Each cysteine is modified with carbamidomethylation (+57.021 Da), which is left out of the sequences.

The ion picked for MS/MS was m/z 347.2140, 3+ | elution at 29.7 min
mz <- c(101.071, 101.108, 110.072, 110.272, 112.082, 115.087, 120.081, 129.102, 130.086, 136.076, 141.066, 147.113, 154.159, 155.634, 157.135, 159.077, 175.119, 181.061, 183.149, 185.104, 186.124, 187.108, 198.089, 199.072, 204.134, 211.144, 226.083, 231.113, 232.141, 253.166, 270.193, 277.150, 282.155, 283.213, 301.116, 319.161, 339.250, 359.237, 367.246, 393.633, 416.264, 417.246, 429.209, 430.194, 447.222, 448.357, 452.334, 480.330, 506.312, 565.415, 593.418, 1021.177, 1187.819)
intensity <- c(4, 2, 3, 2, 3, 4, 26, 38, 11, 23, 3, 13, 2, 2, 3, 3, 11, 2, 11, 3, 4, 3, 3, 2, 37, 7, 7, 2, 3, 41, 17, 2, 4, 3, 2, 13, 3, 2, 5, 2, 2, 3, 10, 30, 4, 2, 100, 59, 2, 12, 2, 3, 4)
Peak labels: 147.113 y1+, 204.134 y2+, 319.161 y3+, 447.222 y4+, 270.193 b2+, 367.246 b3+, 480.330 b4+, 593.418 b5+, 129.102 y1-H2O+, 130.086 y1-NH3+, 186.124 y2-H2O+, 187.108 y2-NH3+, 429.209 y4-H2O+, 430.194 y4-NH3+, 253.166 b2-NH3+, 175.119 b3-H2O++, 339.250 a3+, 452.334 a4+, 565.415 a5+, 183.149 internal-PL-CO, 211.144 internal-PL, 301.116 internal-QDG, 101.071 imm. Q, 101.108 imm. K
Sequence: IRPLLQDGK (99%)
Precursor mass error: +1.5 ppm
Intensity explained: 78%
Cleavages seen: 7 of 8
From protein: Ribosome-binding ATPase YchF (ychF, S6A8B7)
Position in protein: 171-179
Stretches of unproven order: I1-R2

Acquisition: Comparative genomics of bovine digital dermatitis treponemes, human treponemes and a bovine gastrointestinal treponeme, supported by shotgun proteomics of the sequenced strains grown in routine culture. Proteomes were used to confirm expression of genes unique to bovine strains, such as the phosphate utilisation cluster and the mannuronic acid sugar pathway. Experimental condition: organism: Treponema pedis; material: cell pellet. Proteins were subjected to digestion with trypsin. Acquisition was done on Q Exactive.